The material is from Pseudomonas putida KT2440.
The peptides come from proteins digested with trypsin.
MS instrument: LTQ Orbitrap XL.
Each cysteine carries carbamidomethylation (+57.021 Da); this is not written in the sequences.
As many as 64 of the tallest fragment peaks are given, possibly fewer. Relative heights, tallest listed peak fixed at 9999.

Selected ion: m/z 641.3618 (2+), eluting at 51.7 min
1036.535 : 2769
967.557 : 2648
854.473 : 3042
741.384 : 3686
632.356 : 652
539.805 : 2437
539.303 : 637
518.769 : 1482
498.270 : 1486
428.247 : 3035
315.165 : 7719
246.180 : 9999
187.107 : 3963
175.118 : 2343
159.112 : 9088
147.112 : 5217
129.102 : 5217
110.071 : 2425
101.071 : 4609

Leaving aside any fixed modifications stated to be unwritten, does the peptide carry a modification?
None to report.

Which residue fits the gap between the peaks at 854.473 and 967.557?
The separation is 113.084, consistent with leucine or isoleucine (L/I) at residue mass 113.084.

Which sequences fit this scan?
* SVQLIKDHDVK - 99%

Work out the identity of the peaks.
246.180: y2, 159.112: a2, 315.165: b3, 129.102: y1-H2O, 147.112: y1, 101.071: imm Q, 187.107: b2, 741.384: y6, 854.473: y7, 428.247: b4, 1036.535: b9, 967.557: y8, 110.071: imm H, 498.270: y4, 518.769: b9^2, 632.356: p-H2O^2, 539.303: y9-H2O^2

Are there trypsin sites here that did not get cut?
1 altogether: after K6.